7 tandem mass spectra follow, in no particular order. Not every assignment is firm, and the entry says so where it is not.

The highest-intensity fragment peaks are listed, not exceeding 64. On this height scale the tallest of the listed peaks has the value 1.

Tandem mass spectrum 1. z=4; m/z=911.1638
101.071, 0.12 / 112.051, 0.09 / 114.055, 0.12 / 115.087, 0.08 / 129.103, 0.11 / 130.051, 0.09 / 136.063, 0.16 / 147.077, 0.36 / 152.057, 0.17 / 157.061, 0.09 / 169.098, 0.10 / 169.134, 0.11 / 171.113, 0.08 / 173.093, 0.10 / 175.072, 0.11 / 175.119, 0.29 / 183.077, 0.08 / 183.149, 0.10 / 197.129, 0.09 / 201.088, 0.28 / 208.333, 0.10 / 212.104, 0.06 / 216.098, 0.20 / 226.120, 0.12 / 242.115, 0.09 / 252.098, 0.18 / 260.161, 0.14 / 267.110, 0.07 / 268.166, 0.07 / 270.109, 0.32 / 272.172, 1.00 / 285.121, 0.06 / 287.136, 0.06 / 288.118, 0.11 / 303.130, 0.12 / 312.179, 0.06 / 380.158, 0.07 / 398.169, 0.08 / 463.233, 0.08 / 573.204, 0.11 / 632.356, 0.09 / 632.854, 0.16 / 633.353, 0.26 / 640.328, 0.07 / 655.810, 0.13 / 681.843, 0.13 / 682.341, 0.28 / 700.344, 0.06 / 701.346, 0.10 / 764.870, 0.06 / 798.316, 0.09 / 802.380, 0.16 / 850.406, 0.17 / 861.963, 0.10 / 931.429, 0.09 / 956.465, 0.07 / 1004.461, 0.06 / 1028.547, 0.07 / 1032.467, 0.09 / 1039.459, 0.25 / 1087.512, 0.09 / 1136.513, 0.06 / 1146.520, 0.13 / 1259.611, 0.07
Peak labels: 175.119 y1; 312.179 y2; 701.346 y6; 802.380 y7; 931.429 y8; 1032.467 y9; 1146.520 y10; 1259.611 y11; 850.406 y15++; 1039.459 y18++; 1136.513 y20++; 114.055 b1; 201.088 b2; 288.118 b3; 1087.512 y20-H3PO4++; 183.077 b2-H2O; 270.109 b3-H2O; 398.169 b4-H2O; 173.093 a2; 242.115 internal SGP; 268.166 internal GPI; 285.121 internal SSQ-H2O; 303.130 internal SSQ; 101.071 imm. Q
Candidates:
1. (ac)-ASSQPTSSGPILDSPPS(ph)PNPQSQLNTETSSSQHR | probable, 85%
Modified residues: acetylation on the N-terminus and phosphorylation on S17
Theoretical neutral mass: 3640.6279 Da
Error: -0.5 ppm
Cleavages seen: 14 of 33
Protein: Sterol 3-beta-glucosyltransferase (apg-12, Q7S1I0)

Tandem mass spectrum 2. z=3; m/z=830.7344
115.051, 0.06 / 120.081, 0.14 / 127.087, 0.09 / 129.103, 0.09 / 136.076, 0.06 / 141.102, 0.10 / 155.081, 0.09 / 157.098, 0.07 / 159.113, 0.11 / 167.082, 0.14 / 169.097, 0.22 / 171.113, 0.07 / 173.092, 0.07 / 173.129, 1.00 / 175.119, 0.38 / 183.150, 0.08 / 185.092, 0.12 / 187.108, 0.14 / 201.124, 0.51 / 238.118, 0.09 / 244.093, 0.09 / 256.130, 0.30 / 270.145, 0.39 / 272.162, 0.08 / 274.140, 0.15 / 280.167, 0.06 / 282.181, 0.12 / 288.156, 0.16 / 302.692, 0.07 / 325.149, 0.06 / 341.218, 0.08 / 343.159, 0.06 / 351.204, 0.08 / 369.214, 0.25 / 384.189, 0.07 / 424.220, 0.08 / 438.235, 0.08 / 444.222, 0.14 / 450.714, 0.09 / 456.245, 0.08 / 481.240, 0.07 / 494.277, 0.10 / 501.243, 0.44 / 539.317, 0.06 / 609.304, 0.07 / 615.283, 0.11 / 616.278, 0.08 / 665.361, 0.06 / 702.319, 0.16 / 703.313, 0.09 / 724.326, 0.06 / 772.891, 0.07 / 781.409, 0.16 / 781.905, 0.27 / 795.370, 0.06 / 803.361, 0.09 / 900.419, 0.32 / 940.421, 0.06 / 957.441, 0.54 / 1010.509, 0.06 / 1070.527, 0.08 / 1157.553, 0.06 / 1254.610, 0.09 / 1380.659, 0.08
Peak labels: 175.119 y1; 444.222 y4; 501.243 y5; 615.283 y6; 702.319 y7; 803.361 y8; 900.419 y9; 450.714 y9++; 957.441 y10; 1070.527 y11; 1157.553 y12; 1254.610 y13; 201.124 b2; 288.156 b3; 940.421 y10-NH3; 1380.659 y15-H3PO4; 270.145 b3-H2O; 369.214 b4-H2O; 456.245 b5-H2O; 173.129 a2; 127.087 internal GP-CO; 141.102 internal PA-CO; 155.081 internal GP; 157.098 internal SP-CO; 159.113 internal SV-CO; 167.082 internal SP-H2O; 169.097 internal PA; 171.113 internal GL; 185.092 internal SP; 187.108 internal SV; 238.118 internal SPA-H2O; 256.130 internal SPA; 272.162 internal ALS; 274.140 internal SVS; 282.181 internal PAL; 343.159 internal GPTS; 539.317 internal PALSGL
Candidates:
1. SISVSPALSGLGS(ph)PSLGPTSNGPGDR | likely, 80%
2. SISVSPALS(ph)GLGSPSLGPTSNGPGDR | unlikely, 15%
Protein: E3 ubiquitin-protein ligase UBR1-like winged-helix domain-containing protein (NCU02609, V5IP88)

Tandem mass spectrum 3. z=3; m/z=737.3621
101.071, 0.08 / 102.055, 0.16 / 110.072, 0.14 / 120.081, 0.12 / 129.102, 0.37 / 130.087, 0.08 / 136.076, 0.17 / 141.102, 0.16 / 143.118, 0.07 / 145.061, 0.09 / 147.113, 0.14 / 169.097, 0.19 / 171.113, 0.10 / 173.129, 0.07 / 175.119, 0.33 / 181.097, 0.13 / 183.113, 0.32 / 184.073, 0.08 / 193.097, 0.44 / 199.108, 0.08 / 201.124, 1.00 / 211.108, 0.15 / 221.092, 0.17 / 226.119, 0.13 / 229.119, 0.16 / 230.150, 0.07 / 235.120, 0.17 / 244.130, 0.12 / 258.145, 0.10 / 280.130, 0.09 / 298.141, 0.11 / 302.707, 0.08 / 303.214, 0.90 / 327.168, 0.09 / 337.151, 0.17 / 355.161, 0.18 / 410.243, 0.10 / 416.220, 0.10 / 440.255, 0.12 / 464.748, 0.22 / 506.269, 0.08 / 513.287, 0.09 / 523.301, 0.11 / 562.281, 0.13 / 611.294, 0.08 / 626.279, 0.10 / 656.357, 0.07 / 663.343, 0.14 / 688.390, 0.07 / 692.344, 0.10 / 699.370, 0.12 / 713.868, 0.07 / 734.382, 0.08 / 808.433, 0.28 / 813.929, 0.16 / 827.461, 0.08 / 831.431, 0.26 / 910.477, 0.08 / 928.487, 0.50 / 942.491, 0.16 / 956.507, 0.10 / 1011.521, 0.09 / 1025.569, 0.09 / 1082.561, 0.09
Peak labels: 175.119 y1; 303.214 y2; 663.343 y6; 734.382 y7; 831.431 y8; 416.220 y8++; 928.487 y9; 464.748 y9++; 229.119 b2; 910.477 y9-H2O; 1011.521 y10-H3PO4; 506.269 y10-H3PO4++; 1082.561 y11-H3PO4; 656.357 y13-H3PO4++; 713.868 y14-H3PO4++; 813.929 y16-H3PO4++; 942.491 y19-H3PO4++; 211.108 b2-H2O; 298.141 b3-H2O; 355.161 b4-H2O; 102.055 a1; 201.124 a2; 141.102 internal PA-CO; 143.118 internal GI-CO; 145.061 internal SG; 169.097 internal PA; 171.113 internal GI; 230.150 internal KT; 244.130 internal DK; 258.145 internal SGI
Candidates:
1. EVSGISLDKTAT(ph)PPATSGDKR | confident, 98%
Modified residues: phosphorylation on T12
Theoretical neutral mass: 2209.0628 Da
Error: +0.8 ppm
Cleavages seen: 7 of 20
Protein: non-specific serine/threonine protein kinase (NCU09202, V5IR68)

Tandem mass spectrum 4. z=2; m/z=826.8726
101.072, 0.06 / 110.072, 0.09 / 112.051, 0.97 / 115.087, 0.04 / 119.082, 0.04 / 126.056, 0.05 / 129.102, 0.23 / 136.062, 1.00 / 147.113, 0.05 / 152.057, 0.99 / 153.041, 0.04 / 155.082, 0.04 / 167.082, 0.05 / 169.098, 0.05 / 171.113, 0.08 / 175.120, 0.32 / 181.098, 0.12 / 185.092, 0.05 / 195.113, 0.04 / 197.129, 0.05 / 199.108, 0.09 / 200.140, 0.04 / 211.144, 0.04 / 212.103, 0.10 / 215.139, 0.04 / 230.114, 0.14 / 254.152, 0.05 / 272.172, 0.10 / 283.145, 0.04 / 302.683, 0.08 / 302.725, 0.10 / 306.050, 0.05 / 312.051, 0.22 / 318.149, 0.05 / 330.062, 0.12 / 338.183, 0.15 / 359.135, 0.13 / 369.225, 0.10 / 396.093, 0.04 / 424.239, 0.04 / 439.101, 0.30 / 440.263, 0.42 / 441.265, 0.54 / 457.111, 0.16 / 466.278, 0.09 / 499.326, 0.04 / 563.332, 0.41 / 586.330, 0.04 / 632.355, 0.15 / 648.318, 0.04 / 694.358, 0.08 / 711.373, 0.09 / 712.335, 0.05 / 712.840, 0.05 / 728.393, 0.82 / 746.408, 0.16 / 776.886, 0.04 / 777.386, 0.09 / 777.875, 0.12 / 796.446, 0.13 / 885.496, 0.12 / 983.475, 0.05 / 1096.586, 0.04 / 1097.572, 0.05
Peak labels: 175.120 y1; 272.172 y2; 369.225 y3; 466.278 y4; 563.332 y5; 215.139 b2; 632.355 y6-H3PO4; 983.475 y9-H3PO4; 197.129 b2-H2O; 101.072 imm. Q
Candidates:
1. ITTQQAS(ph)IS(ph)PPPPR | possible, 40%
2. ITT(ph)QQASIS(ph)PPPPR | possible, 40%
Protein: Uncharacterized protein (NCU02101, Q7SDN2)

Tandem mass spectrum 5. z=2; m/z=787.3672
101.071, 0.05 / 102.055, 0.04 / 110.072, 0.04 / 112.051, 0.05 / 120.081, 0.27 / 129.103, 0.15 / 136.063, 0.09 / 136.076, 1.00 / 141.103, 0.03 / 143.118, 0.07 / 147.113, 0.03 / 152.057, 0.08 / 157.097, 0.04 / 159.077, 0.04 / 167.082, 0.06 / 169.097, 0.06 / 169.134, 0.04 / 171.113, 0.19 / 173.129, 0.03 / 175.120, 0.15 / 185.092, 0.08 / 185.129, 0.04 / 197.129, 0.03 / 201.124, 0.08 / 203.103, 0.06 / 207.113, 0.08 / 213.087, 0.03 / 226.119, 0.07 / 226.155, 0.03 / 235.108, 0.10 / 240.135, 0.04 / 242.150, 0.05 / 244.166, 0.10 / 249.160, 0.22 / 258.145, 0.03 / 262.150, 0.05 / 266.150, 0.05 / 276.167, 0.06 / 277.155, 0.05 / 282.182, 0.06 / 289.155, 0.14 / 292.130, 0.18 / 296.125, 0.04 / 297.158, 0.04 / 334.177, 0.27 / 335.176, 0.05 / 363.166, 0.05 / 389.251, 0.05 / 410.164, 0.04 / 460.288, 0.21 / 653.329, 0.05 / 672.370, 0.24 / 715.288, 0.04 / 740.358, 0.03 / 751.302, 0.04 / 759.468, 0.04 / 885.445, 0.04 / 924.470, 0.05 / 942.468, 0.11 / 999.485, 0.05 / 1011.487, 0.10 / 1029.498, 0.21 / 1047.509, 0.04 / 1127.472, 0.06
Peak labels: 175.120 y1; 276.167 y2; 389.251 y3; 460.288 y4; 672.370 y6; 1127.472 y11; 171.113 b2; 334.177 b3; 885.445 y9-H3PO4; 942.468 y10-H3PO4; 1029.498 y11-H3PO4; 653.329 y13-H3PO4++; 143.118 a2; 173.129 internal IS-CO; 185.092 internal PD-CO; 185.129 internal AL; 201.124 internal IS; 207.113 internal AY-CO; 213.087 internal PD; 235.108 internal AY; 240.135 internal ISG-H2O; 249.160 internal YI-CO; 258.145 internal ISG; 277.155 internal YI; 136.076 imm. Y
Candidates:
1. VAYISGGSS(ph)PDALTR | likely, 75%
2. VAYISGGS(ph)SPDALTR | unlikely, 20%
Protein: Uncharacterized protein (NCU01451, F5HIM5)

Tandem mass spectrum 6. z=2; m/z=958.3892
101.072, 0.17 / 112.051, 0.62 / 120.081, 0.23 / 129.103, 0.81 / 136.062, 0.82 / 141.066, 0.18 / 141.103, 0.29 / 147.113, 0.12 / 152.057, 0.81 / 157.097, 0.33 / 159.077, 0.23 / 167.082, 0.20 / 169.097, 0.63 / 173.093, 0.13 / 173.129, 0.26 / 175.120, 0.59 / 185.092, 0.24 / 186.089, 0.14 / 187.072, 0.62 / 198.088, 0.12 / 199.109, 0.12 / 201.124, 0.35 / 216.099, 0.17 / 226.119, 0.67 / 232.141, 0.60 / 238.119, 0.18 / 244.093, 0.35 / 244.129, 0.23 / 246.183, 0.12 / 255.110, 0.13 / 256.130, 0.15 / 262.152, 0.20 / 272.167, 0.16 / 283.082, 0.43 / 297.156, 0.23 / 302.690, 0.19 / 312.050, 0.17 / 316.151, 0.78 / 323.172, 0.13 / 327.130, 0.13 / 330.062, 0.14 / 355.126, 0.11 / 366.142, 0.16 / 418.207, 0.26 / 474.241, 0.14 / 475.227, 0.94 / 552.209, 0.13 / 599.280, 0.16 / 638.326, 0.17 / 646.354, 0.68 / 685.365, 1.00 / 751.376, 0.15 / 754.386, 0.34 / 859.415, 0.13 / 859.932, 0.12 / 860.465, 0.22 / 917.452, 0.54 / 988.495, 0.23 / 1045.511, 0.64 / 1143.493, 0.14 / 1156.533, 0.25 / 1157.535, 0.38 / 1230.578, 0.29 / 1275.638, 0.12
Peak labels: 175.120 y1; 232.141 y2; 418.207 y4; 475.227 y5; 685.365 y7; 1143.493 y11; 187.072 b2; 244.093 b3; 754.386 y8-H3PO4; 917.452 y9-H3PO4; 988.495 y10-H3PO4; 1045.511 y11-H3PO4; 1230.578 y13-H3PO4; 355.126 b4-H2O; 159.077 a2; 216.099 a3; 101.072 imm. Q
Candidates:
1. GEGEGGTGQGAYS(ph)PLGGEGR | probable, 90%
Modified residues: phosphorylation on S13
Theoretical neutral mass: 1914.7745 Da
Error: -5.6 ppm
Cleavages seen: 8 of 19
Protein: Uncharacterized protein (NCU05547, Q7S716)

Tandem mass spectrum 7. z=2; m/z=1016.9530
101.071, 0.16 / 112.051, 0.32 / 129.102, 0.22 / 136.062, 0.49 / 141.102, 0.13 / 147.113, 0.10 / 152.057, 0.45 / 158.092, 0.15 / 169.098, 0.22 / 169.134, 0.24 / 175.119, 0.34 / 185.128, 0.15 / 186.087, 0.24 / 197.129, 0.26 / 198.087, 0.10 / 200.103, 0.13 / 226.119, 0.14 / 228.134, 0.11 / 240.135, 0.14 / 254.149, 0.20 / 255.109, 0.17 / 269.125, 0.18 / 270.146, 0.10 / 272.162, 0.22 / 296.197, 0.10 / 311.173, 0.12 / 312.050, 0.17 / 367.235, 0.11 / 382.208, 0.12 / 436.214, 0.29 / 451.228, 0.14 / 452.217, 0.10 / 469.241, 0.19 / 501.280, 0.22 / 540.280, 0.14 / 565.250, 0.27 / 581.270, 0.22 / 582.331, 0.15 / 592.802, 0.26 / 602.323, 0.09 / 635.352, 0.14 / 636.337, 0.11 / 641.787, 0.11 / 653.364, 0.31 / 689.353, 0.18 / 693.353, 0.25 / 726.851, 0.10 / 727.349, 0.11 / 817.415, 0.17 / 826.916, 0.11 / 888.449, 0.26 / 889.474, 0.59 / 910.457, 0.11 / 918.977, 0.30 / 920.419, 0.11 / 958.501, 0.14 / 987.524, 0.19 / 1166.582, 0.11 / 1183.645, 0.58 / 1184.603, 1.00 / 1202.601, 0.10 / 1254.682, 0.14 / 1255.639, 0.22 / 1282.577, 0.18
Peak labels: 175.119 y1; 436.214 y4; 565.250 y5; 693.353 y6; 889.474 y8; 1282.577 y11; 641.787 y11++; 185.128 b2; 272.162 b3; 158.092 y1-NH3; 958.501 y9-H3PO4; 1184.603 y11-H3PO4; 592.802 y11-H3PO4++; 1255.639 y12-H3PO4; 254.149 b3-H2O; 367.235 b4-H2O; 582.331 b6-H3PO4; 653.364 b7-H3PO4; 101.071 imm. Q
Candidates:
1. LASLS(ph)QAPES(ph)PVKESSSR | likely, 80%
2. LAS(ph)LSQAPES(ph)PVKESSSR | unlikely, 20%
Protein: Erythromycin esterase (NCU00222, U9W362)

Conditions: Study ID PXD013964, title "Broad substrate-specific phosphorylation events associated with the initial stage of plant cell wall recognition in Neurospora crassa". Species sampled: Neurospora crassa. Enzymatic digestion was performed using trypsin. Tandem mass spectra were obtained on Q Exactive.